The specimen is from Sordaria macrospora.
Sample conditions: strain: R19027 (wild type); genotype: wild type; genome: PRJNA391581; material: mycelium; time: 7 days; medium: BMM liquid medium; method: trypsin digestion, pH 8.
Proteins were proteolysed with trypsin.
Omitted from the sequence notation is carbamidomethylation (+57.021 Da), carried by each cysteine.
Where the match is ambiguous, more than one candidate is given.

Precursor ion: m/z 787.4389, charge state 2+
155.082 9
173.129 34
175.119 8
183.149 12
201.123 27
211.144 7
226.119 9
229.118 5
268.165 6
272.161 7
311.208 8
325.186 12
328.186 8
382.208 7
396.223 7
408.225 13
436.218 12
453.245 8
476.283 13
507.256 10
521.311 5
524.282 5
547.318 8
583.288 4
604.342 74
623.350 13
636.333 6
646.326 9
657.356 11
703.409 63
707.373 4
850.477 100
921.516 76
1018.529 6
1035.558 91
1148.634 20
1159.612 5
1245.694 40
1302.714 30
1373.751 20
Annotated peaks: 175.119 -> y1+; 476.283 -> y4+; 547.318 -> y5+; 604.342 -> y6+; 703.409 -> y7+; 850.477 -> y8+; 921.516 -> y9+; 1035.558 -> y10+; 1148.634 -> y11+; 1245.694 -> y12+; 623.350 -> y12++; 1302.714 -> y13+; 1373.751 -> y14+; 201.123 -> b2+; 272.161 -> b3+; 1018.529 -> y10-NH3+; 408.225 -> b5-H2O+; 521.311 -> b6-H2O+; 636.333 -> b7-NH3+; 707.373 -> b8-NH3+; 173.129 -> a2+; 155.082 -> int. GP; 183.149 -> int. PL-CO; 211.144 -> int. PL; 226.119 -> int. AGP; 268.165 -> int. GPL; 325.186 -> int. PLN; 382.208 -> int. GPLN; 396.223 -> int. PLNA
Best match: SLAGPLNAFVGASTLR
Reliability: very high
Elemental formula: C70H116N20O21; Error: +0.5 ppm; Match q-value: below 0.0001; Protein: Uncharacterized protein (SMACR_04617, A0A8S9A4F5); Protein positions: 38-53; Taxon: Sordaria macrospora